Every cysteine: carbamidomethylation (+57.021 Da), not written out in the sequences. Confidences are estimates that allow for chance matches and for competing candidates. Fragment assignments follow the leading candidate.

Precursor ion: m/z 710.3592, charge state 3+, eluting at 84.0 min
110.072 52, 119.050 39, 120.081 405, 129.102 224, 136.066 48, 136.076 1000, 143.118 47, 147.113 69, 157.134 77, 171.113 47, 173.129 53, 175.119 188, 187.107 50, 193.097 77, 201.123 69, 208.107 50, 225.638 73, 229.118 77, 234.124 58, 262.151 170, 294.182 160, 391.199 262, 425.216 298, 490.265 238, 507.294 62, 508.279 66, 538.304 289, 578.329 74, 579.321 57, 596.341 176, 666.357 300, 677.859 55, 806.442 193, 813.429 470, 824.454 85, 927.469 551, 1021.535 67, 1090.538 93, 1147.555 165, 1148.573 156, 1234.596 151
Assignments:
175.119 y1 +R
262.151 y2 +S
425.216 y3 +Y
538.304 y4 +L
666.357 y5 +Q
813.429 y6 +F
927.469 y7 +N
1090.538 y8 +Y
1147.555 y9 +G
1234.596 y10 +S
596.341 b6
824.454 b8 +ID
208.107 b2-H2O
507.294 b5-H2O
508.279 b5-NH3
578.329 b6-H2O
579.321 b6-NH3
806.442 b8-H2O
1021.535 b11-H2O
143.118 int VA-CO
171.113 int VA
173.129 int IS-CO
187.107 int SV
201.123 int IS
229.118 int ID
120.081 immonium F
136.076 immonium Y
Best candidate: QPISVAIDASGYNFQLYSR, probability 0.99
Elemental formula: C96H145N25O30 | Calculated monoisotopic mass: 2128.0589 Da | Precursor mass error: -1.5 ppm | Explained intensity: 77% | Cleavages seen: 12 of 18 | Taxon: Solanum lycopersicum | Precursor neutral mass: 2128.056 Da

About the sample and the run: The sample comes from Solanum lycopersicum. Sample details: strain: Micro-Tom; material: stamens from 10 mm floral buds. For digestion, trypsin was used. Run on Q Exactive.